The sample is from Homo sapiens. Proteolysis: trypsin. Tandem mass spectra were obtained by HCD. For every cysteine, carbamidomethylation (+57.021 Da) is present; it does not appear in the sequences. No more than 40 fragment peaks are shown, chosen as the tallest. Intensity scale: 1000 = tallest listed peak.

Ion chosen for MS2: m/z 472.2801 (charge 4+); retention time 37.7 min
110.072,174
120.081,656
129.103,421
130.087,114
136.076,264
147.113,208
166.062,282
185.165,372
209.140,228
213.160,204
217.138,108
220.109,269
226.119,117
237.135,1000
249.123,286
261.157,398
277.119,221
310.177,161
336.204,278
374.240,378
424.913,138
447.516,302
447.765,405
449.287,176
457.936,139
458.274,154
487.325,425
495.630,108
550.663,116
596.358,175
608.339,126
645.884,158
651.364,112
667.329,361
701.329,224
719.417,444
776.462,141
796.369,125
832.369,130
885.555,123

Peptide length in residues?
It has 16 residues.

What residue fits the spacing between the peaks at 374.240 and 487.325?
Here the gap is 113.085, a match for leucine or isoleucine (L/I) with its residue mass of 113.084.

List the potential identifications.
VHVIFNYKGKNVLINK
Probability: 99%
Not ruled out: -

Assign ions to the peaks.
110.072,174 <Imm-H>
120.081,656 <Imm-F>
129.103,421 <y1-H2O>
130.087,114 <y1-NH3>
136.076,264 <Imm-Y>
147.113,208 <y1>
166.062,282 <?>
185.165,372 <int. VI-CO>
209.140,228 <a2>
213.160,204 <int. VI>
217.138,108 <?>
220.109,269 <?>
226.119,117 <?>
237.135,1000 <b2>
249.123,286 <?>
261.157,398 <y2>
277.119,221 <?>
310.177,161 <?>
336.204,278 <b3>
374.240,378 <y3>
424.913,138 <?>
447.516,302 <y15(4+)>
447.765,405 <y15(4+) iso1>
449.287,176 <b4>
457.936,139 <?>
458.274,154 <?>
487.325,425 <y4>
495.630,108 <?>
550.663,116 <y14(3+)>
596.358,175 <b5>
608.339,126 <?>
645.884,158 <y11(2+)>
651.364,112 <?>
667.329,361 <?>
701.329,224 <?>
719.417,444 <y12(2+)>
776.462,141 <?>
796.369,125 <?>
832.369,130 <?>
885.555,123 <y8>